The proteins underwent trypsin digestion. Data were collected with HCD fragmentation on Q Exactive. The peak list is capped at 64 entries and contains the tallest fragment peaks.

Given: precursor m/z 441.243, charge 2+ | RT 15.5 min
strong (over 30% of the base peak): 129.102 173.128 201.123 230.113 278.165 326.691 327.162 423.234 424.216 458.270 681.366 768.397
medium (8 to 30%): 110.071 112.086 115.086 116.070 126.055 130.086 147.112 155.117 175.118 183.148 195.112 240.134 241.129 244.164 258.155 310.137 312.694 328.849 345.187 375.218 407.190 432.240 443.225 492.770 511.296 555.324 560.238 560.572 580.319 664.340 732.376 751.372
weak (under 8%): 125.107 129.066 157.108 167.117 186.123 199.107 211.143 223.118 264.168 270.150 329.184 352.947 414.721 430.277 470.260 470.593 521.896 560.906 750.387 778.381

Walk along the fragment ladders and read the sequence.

The precursor at m/z 441.243, charge 2+, has a neutral mass of 880.471 Da.

y ions read from the C-terminal end; the starting point is water plus a proton (19.018):
y2 230.113: +211.095 = perhaps N + P (order unknown)
y3 327.162: +97.049 = P
y4 424.216: +97.054 = P
y5 580.319: +156.103 = R
y6 681.366: +101.047 = T
y7 768.397: +87.031 = S
From the end of the y ladder to the whole peptide (MH+): 113.08 = L/I

Reading the b ions from the N-terminus, with a proton (1.007) as the start:
b2 201.123: +200.116 = perhaps L/I + S, or T + V (order unknown)
b4 458.270: +257.147 = perhaps E + K, or R + T (order unknown)
b5 555.324: +97.054 = P
Delta (MH+ - H2O - last b): 308.14 = residues left unassigned

From these steps alone: LSTRPP<gap 211.095>. L = Leu or Ile.

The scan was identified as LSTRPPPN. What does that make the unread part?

The gap of 211.095 is PN, calculated 211.096.
The whole peptide comes to 880.477 Da, against 880.471 measured.

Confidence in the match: 99%
Fragment assignments: 424.22 [y4], 768.40 [y7], 458.27 [b4], 681.37 [y6], 327.16 [y3], 173.13 [a2], 201.12 [b2], 230.11 [y2], 278.17 [b5++], 326.69 [b6++], 345.19 [int. STR], 751.37 [y7-NH3], 112.09 [immonium R-NH3], 375.22 [b7++], 432.24 [precursor-H2O++], 195.11 [int. PP], 664.34 [y6-NH3], 580.32 [y5], 407.19 [y4-NH3], 258.16 [int. TR], 555.32 [b5], 310.14 [y3-NH3], 430.28 [a4], 167.12 [int. PP-CO], 750.39 [y7-H2O]